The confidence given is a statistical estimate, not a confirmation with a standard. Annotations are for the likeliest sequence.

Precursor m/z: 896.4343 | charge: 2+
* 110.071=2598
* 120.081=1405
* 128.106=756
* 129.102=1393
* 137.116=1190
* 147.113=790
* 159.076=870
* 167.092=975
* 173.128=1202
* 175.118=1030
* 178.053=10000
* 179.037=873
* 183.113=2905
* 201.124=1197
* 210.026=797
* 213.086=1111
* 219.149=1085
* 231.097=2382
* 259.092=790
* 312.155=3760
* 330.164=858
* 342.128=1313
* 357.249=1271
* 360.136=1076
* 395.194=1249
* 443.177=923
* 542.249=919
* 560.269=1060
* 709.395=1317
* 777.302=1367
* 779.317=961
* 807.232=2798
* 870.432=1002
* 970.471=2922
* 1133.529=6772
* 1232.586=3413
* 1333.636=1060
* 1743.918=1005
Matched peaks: 147.113 [y1 +K], 357.249 [y3 +PL], 709.395 [y6 +TGH(cam)], 970.471 [y8 +TC(cam)], 1133.529 [y9 +Y], 1232.586 [y10 +V], 1333.636 [y11 +T], 201.124 [b2 +VT], 330.164 [b3 +E], 129.102 [y1-18], 183.113 [b2-18], 312.155 [b3-18], 542.249 [b5-18], 173.128 [a2], 159.076 [int TG], 213.086 [int TE-18], 231.097 [int TE], 259.092 [int EE], 342.128 [int TEE-18], 360.136 [int TEE], 110.071 [imm. H]
Top hit: VTEETVYTC(cam)TGH(cam)PLK
Assignment confidence: fair, 70%
Measured neutral mass: 1790.854 Da

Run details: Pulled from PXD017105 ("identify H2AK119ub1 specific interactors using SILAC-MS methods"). The biological material was derived from Homo sapiens. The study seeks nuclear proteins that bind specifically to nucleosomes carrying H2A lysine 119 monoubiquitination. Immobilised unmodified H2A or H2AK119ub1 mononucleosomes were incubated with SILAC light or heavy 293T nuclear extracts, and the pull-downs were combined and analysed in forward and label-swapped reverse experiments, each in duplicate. Sample details: strain: HEK293T; material: nuclear extract pull-down; extract: mononucleosome pull-down, in-gel digest; bait: H2AK119ub1 mononucleosome and unmodified H2A mononucleosome mixed. Protease: trypsin. Tandem mass spectra were obtained on Q Exactive by means of HCD fragmentation.